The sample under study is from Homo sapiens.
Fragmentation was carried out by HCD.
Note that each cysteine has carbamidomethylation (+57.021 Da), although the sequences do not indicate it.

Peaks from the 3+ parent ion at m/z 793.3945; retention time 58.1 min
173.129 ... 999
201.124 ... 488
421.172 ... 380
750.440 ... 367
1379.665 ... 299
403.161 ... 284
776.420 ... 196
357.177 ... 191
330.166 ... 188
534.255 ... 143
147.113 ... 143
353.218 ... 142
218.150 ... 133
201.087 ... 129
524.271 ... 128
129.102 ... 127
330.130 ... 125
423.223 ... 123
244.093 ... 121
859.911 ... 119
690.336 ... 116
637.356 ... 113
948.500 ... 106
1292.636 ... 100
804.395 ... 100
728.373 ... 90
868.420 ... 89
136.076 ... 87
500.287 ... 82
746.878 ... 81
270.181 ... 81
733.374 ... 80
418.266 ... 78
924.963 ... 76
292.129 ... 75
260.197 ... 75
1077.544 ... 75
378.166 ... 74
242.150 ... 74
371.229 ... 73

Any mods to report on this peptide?
No, there is none to report.

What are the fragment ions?
- y1-H2O, 129.102
- y1, 147.113
- a2, 173.129
- int. EA, 201.087
- b2, 201.124
- y2, 218.150
- int. LQ, 242.150
- int. QD, 244.093
- int. EAE, 330.130
- b3, 330.166
- int. LQD, 357.177
- y4, 418.266
- y13 2+, 690.336
- y7, 733.374
- y14 2+, 746.878
- y15 2+, 804.395
- y16-NH3 2+, 859.911
- y16 2+, 868.420
- y17 2+, 924.963
- y9, 948.500
- y10, 1077.544
- y12, 1292.636
- y13, 1379.665

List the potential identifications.
SLEAELQDISSQESKDEASLAK
Confidence in the match: very strong, 99%

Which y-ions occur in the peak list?
y1, y2, y4, y7, y9, y10, y12, y13, y14, y15, y16 and y17.

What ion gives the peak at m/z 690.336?
m/z 690.336 is identified as y13 2+, representing the last 13 residues (SSQESKDEASLAK), charge 2+.

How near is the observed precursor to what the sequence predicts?
The deviation from the calculated m/z of 793.3905 is +5.1 ppm.

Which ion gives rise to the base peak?
The m/z 173.129 peak is a2, meaning the first 2 residues (SL), charge 1+, minus CO.